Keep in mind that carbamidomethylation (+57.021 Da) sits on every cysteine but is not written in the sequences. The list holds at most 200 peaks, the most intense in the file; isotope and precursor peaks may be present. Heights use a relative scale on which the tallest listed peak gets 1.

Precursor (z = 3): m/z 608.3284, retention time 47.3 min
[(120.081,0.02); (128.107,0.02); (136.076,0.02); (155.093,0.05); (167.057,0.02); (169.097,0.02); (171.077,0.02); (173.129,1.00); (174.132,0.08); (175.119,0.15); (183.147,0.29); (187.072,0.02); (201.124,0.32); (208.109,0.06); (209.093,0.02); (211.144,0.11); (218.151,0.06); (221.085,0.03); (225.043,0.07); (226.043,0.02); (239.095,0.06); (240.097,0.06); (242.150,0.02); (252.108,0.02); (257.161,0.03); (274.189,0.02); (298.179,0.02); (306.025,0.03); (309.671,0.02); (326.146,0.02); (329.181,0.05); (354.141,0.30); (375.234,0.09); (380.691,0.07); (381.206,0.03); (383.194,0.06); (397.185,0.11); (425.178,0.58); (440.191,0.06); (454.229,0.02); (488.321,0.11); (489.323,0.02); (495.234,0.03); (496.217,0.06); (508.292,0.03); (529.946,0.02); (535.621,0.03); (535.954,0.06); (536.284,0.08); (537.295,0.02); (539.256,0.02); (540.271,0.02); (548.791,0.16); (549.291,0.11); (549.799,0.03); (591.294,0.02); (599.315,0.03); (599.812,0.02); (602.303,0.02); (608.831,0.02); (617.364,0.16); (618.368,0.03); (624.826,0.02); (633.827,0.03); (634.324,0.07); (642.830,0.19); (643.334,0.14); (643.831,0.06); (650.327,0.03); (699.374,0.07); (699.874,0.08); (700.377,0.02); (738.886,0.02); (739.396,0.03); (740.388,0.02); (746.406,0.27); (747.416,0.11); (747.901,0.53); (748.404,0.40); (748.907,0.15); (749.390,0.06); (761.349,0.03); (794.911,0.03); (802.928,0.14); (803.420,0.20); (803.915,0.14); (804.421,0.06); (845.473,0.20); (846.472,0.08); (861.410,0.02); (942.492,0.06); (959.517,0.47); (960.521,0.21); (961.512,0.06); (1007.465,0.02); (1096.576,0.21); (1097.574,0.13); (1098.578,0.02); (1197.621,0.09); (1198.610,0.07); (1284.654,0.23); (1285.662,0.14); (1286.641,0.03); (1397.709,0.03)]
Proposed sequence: SLQPISTHNVEELTVR 0.99
PTMs: none; Monoisotopic mass: 1821.9585 Da; Protein match: Glucose-6-phosphate 1-dehydrogenase (zwf, Q578Q7); Position in protein: 273-288; Species: Brucella abortus; Measured neutral mass: 1821.963 Da; Stretches of unproven order: S1-L2
Peak identities: 173.129 is a2, 174.132 is a2 iso1, 175.119 is y1, 201.124 is b2, 211.144 is int(PI), 242.150 is int(LQ), 252.108 is int(HN), 257.161 is y2-NH3, 274.189 is y2, 298.179 is int(PIS), 326.146 is int(STH), 329.181 is b3, 375.234 is y3, 440.191 is int(STHN), 488.321 is y4, 489.323 is y4 iso1, 536.284 is int(PISTH), 548.791 is y9 2+, 549.291 is y9 2+ iso1, 599.315 is y10 2+, 599.812 is y10 2+ iso1, 617.364 is y5, 618.368 is y5 iso1, 633.827 is y11-H2O 2+, 634.324 is y11-NH3 2+, 642.830 is y11 2+, 643.334 is y11 2+ iso1, 643.831 is y11 2+ iso2, 650.327 is int(PISTHN), 699.374 is y12 2+, 699.874 is y12 2+ iso1, 700.377 is y12 2+ iso2, 746.406 is y6, 747.901 is y13 2+, 748.404 is y13 2+ iso1, 748.907 is y13 2+ iso2, 802.928 is y14-H2O 2+, 803.420 is y14-NH3 2+, 803.915 is y14-NH3 2+ iso1, 804.421 is y14-NH3 2+ iso2, 845.473 is y7, 846.472 is y7 iso1, 942.492 is y8-NH3, 959.517 is y8, 960.521 is y8 iso1, 1096.576 is y9, 1097.574 is y9 iso1, 1098.578 is y9 iso2, 1197.621 is y10, 1284.654 is y11, 1285.662 is y11 iso1

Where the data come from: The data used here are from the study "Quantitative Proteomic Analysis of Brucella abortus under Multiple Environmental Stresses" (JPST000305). This sample is of Brucella abortus origin. Sample conditions: strain: 104-M; material: cells. Protein digestion was performed with trypsin. Instrument | Q Exactive.